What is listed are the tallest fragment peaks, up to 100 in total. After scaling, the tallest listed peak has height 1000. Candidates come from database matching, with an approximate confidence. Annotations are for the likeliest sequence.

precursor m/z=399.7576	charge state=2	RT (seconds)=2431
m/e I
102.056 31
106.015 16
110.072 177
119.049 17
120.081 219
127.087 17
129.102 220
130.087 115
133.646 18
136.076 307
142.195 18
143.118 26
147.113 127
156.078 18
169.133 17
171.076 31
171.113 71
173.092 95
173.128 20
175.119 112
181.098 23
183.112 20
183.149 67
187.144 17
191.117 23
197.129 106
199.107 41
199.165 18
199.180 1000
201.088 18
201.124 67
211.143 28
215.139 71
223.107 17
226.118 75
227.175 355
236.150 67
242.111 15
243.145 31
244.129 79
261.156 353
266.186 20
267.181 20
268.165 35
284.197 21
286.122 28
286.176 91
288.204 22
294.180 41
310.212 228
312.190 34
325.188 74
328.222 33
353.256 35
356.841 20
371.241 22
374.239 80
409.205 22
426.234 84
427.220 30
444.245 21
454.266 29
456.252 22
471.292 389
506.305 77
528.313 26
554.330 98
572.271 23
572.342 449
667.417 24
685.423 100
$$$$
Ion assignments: y1 +K = 147.113, y2 +N = 261.156, y3 +L = 374.239, y4 +P = 471.292, y4(2+) = 236.150, y5 +T = 572.342, y6 +I = 685.423, b2 +II = 227.175, b3 +T = 328.222, y1-H2O = 129.102, y1-NH3 = 130.087, y2-H2O = 243.145, y2-NH3 = 244.129, y4-NH3 = 454.266, y5-H2O = 554.330, y6-H2O = 667.417, b3-H2O = 310.212, a2 = 199.180, int(TP-CO) = 171.113, int(TP-H2O) = 181.098, int(PL-CO) = 183.149, int(IT-CO) = 187.144, int(IT-H2O) = 197.129, int(TP) = 199.107, int(PL) = 211.143, int(IT) = 215.139, int(ITP-H2O) = 294.180, int(ITP) = 312.190, int(PLN) = 325.188, int(TPLN) = 426.234
Top hit: IITPLNK, confident
Chemical formula: C37H67N9O10; Precursor error: -0.6 ppm; Share of listed intensity explained: 70%; Backbone bonds with an ion: 6 of 6; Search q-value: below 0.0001; From protein: Nuclear pore complex protein Nup155 (NUP155, O75694); Position in protein: 472-478

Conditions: The sample was prepared from Homo sapiens. Recorded for this sample: material: tumor tissue; clinical group: papillary craniopharyngioma. Protein cleavage by trypsin. Peptides were fragmented with HCD and the spectra were recorded on Q Exactive Plus.